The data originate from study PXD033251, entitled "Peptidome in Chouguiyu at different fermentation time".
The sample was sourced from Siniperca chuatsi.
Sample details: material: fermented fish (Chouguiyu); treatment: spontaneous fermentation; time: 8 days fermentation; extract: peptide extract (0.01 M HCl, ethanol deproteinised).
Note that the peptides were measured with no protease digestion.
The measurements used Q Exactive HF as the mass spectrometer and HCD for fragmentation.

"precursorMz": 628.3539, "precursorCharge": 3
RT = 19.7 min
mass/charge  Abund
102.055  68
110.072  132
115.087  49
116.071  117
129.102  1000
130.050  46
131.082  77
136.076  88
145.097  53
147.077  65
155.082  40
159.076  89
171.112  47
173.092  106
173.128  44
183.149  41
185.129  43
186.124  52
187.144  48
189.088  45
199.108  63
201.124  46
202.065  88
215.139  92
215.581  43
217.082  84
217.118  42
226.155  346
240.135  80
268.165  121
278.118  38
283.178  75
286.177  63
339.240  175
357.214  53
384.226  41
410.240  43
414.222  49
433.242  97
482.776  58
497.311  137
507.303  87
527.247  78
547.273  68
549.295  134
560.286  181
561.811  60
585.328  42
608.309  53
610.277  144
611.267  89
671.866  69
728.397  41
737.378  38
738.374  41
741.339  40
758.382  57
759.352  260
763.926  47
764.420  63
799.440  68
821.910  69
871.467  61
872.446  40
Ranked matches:
1. ATIAAIGAKKAEPTPGKMQ, confident
Mods: none | Chemical formula: C82H143N23O25S | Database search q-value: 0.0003 | Residues the ladder does not order: A1-T2, G7-E12, P13-T14, P15-K17
Fragment annotation: 102.055 (imm(E)); 130.050 (y1-NH3); 145.097 (a2); 147.077 (y1); 155.082 (b2-H2O); 173.092 (b2); 268.165 (b3-H2O); 278.118 (y2); 286.177 (b3); 357.214 (b4); 410.240 (b5-H2O); 560.286 (y5); 671.866 (y13²⁺); 728.397 (y14²⁺); 758.382 (y7); 763.926 (y15²⁺); 799.440 (y16²⁺)